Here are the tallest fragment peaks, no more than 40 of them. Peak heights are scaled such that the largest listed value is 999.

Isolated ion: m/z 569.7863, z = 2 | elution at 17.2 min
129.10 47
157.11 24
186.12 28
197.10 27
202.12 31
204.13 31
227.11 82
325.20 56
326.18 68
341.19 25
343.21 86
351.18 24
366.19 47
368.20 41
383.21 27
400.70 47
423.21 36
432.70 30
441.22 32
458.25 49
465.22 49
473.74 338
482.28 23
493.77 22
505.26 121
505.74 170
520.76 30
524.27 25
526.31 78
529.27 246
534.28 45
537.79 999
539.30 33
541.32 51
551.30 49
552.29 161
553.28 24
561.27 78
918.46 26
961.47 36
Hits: {"RMAMAM[Oxidation]RQK": 0.65, "RMAM[Oxidation]AMRQK": 0.15, "RM[Oxidation]AMAMRQK": 0.10}
Measured neutral mass: 1137.558 Da
Fragment assignments under the best match:
  561.27 b5+
  432.70 b7++ +M[Oxidation]R
  129.10 y1-H2O+
  918.46 y8-CH4SO+
  537.79 precursor-CH4SO++

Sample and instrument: Enzyme used for proteolysis: trypsin. Spectra were acquired by HCD fragmentation; the instrument was Orbitrap Exploris 480.